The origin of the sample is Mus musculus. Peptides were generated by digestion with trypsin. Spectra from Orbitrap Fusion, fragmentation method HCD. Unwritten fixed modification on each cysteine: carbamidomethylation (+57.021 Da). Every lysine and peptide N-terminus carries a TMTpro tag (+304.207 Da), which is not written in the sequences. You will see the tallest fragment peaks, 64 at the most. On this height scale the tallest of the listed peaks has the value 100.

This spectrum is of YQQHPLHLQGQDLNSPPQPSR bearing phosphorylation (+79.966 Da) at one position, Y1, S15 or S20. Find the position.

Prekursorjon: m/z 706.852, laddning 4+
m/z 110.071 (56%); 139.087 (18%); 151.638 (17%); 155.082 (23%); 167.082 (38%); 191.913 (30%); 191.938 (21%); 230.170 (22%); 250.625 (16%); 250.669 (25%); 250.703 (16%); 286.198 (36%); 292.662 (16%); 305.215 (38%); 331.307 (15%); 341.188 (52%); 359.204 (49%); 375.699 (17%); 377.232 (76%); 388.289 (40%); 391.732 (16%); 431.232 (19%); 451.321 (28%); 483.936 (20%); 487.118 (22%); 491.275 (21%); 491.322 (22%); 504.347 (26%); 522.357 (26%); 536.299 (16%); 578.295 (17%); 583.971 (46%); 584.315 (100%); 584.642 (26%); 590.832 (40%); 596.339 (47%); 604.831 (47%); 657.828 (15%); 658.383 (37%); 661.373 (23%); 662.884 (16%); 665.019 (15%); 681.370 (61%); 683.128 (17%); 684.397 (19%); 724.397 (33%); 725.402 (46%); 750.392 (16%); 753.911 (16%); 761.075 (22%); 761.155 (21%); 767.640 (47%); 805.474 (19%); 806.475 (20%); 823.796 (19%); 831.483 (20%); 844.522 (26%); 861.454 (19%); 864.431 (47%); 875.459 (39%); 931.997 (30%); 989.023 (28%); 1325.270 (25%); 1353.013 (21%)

Localized to S15: YQQHPLHLQGQDLNS(ph)PPQPSR. S15 accounts for y3 at 359.204, y5 at 584.315 and y6 at 681.370, which S20 cannot do. Localization to S15 is in line with b2 at 596.339, b7(2+) at 604.831 and b9(2+) at 725.402; localization to Y1 is not.

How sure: very high, 99%
Annotated peaks: 110.071 [imm(H)], 292.662 [y5(2+)], 305.215 [intact tag], 341.188 [y6(2+)], 359.204 [y3], 375.699 [y7-H3PO4(2+)], 431.232 [b4(2+)], 483.936 [b9(3+)], 536.299 [b6(2+)], 583.971 [b12(3+)], 584.315 [y5], 596.339 [b2], 604.831 [b7(2+)], 661.373 [b8(2+)], 681.370 [y6], 724.397 [b3], 725.402 [b9(2+)], 750.392 [y7-H3PO4], 753.911 [b10(2+)], 861.454 [b4], 864.431 [y8-H3PO4], 875.459 [b12(2+)], 931.997 [b13(2+)], 989.023 [b14(2+)]